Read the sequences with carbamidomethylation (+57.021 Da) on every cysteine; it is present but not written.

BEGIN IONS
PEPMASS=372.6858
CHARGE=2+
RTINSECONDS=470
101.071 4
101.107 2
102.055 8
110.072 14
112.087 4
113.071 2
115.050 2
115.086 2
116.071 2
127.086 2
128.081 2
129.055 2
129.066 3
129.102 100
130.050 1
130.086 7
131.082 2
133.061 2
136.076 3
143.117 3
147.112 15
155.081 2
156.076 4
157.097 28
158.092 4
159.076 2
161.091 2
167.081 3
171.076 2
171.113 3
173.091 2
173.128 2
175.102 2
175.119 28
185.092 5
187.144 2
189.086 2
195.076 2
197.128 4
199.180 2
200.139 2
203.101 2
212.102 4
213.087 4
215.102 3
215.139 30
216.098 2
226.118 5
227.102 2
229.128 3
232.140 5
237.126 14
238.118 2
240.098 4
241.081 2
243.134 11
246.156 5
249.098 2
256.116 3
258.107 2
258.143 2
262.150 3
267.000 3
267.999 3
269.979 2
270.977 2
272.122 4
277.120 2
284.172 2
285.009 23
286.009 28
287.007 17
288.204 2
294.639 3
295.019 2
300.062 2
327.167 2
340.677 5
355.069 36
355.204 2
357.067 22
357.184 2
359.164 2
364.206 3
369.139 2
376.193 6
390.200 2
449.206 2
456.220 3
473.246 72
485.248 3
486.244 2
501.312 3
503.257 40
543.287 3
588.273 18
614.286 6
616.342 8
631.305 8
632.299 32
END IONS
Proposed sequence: GVDPNSR
Confidence: 0.95
Chemical formula: C29H49N11O12
Error: +1.1 ppm
Matched intensity: 38%
Bond coverage: 5 of 6
From protein: Jupiter microtubule associated homolog 1 (JPT1, Q9UK76)
Location: 9-15
Organism: Homo sapiens
Assigned peaks: y1 +R at 175.12; y2 +S at 262.15; y3 +N at 376.19; y4 +P at 473.25; y4++ at 237.13; y5 +D at 588.27; y5++ at 294.64; b2 +GV at 157.10; b3 +D at 272.12; y1-NH3 at 158.09; y3-NH3 at 359.16; y4-NH3 at 456.22; a2 at 129.10; immonium R-NH3 at 112.09

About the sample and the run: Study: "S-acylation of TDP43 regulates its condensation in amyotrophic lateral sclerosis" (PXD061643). Organism of origin: Homo sapiens. Experimental condition: strain: SH-SY5Y; material: cells; genotype: TurboID-TDP43 wild type; extract: streptavidin pull-down. Digestion enzyme: trypsin. MS/MS on Q Exactive, fragmentation by HCD.